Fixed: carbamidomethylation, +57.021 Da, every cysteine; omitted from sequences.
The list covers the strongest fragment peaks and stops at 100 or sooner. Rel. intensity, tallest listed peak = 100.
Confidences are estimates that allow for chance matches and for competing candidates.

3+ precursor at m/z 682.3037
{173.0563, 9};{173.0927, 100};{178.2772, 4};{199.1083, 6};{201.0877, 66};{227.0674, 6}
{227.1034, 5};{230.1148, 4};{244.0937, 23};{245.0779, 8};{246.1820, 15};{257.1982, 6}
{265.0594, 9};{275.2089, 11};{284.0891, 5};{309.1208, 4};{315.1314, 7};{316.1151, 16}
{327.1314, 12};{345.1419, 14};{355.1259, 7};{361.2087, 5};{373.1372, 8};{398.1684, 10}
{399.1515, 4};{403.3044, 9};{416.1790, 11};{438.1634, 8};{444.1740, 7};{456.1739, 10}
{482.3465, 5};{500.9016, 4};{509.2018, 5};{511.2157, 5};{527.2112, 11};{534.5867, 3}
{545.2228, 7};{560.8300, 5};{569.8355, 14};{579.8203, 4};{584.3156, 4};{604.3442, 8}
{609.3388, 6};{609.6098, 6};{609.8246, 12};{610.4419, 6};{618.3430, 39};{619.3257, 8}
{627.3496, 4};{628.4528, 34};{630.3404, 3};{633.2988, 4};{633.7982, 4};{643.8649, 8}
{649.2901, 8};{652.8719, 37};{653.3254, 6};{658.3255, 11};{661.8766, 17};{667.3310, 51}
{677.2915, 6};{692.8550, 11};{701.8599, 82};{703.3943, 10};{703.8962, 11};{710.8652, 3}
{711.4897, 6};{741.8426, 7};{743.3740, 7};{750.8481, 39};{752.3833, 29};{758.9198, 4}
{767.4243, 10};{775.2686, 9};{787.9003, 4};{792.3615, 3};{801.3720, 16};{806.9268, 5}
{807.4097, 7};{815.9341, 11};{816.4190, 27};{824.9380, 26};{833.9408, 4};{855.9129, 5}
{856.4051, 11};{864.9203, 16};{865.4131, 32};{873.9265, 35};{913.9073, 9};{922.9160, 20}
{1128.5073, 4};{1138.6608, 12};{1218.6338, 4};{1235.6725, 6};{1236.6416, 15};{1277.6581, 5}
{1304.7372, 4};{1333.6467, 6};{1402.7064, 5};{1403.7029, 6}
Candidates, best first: {"AEDGATPS[Phospho]PSNET[Phospho]PKKKK": 0.90, "AEDGATPS[Phospho]PS[Phospho]NETPKKKK": 0.05}
Modifications: phosphorylation on S8 and phosphorylation on T13
Molecular formula: C79H135N23O36P2
Monoisotopic mass: 2043.8915 Da
Neutral mass: 2043.889 Da
Order taken from the database: A1-E2, P7-S8, P9-T13, P14-K15
Marked peaks (first sequence): int(DG) 173.0563 | a2 173.0927 | int(TP) 199.1083 | b2 201.0877 | int(ED-H2O) 227.0674 | int(GAT) 230.1148 | int(NE) 244.0937 | int(ED) 245.0779 | y2-H2O 257.1982 | int(PS[Phospho]) 265.0594 | y2 275.2089 | b3 316.1151 | a4 345.1419 | b4-H2O 355.1259 | b4 373.1372 | y3 403.3044 | a5 416.1790 | b5 444.1740 | int(PKKK) 482.3465 | b6-H2O 527.2112 | b6 545.2228 | y10-H3PO4++ 569.8355 | y5 628.4528 | y12-H3PO4++ 701.8599 | y6-H3PO4 711.4897 | y12-H2O++ 741.8426 | y12++ 750.8481 | y13-H3PO4++ 752.3833 | y14-H3PO4++ 787.9003 | y13-H2O++ 792.3615 | y13++ 801.3720 | y15-H3PO4++ 816.4190 | y15-H2O++ 856.4051 | y16-H3PO4++ 873.9265 | y16-H2O++ 913.9073 | y16++ 922.9160 | y10-H3PO4 1138.6608 | y10-H2O 1218.6338 | y10 1236.6416 | y12-H3PO4 1402.7064 | y12-H3PO4 M+1 1403.7029

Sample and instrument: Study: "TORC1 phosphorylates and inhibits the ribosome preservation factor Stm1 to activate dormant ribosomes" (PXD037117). Species listed for the study: Saccharomyces cerevisiae and Homo sapiens. Recorded for this sample: extract: phosphopeptides (Fe(III)-IMAC enrichment). Instrument of acquisition: Orbitrap Fusion Lumos.